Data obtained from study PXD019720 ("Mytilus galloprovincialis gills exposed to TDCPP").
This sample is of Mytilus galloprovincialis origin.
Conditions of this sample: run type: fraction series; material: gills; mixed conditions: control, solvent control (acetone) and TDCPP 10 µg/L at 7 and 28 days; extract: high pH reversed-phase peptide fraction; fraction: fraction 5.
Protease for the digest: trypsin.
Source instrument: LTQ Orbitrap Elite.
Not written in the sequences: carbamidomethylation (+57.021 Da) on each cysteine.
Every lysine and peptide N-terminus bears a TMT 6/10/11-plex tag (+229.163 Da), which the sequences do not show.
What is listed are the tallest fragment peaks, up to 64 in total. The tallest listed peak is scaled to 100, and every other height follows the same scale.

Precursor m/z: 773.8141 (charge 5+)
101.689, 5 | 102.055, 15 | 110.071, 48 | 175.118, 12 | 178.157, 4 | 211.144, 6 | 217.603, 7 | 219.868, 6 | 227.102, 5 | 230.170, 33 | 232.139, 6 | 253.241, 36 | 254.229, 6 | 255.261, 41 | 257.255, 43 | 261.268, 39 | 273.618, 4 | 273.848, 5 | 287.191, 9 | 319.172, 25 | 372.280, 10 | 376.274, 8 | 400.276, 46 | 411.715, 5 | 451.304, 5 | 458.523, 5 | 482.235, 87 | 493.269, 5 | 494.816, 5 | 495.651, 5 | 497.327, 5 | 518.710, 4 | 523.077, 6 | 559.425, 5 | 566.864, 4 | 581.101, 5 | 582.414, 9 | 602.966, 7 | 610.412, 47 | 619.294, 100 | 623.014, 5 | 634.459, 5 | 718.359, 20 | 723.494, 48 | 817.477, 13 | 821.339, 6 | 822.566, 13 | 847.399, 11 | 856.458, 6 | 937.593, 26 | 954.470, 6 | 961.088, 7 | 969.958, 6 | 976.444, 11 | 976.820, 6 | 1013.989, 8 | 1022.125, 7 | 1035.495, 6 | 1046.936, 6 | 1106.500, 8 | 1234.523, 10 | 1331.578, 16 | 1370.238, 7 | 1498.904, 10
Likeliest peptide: GLPLLVDTSKPEIVERDNVPEEEEVHYSGR
Certainty: 99%
Competing matches: none
Molecular formula: C164[13C]8H276N42[15N]2O56 | Theoretical neutral mass: 3864.0311 Da | Matched intensity: 63% | Protein: A-kinase anchor protein 2 C-terminal domain-containing protein (MGAL_10B064131, A0A8B6H5M6) | Residues: 1133-1162 | Organism: Mytilus galloprovincialis | Residues the ladder does not order: T8-V14, E15-V19
Assignments:
102.055  imm. E
110.071  imm. H
175.118  y1
211.144  internal-LP
227.102  internal-PE
230.170  intact tag
232.139  y2
287.191  b1
319.172  y3
372.280  a2
400.276  b2
482.235  y4
497.327  b3
582.414  a4
610.412  b4
619.294  y5
718.359  y6
723.494  b5
822.566  b6
847.399  y7
937.593  b7
961.088  b14(2+)
976.444  y8
976.820  y23(3+)
1234.523  y10
1331.578  y11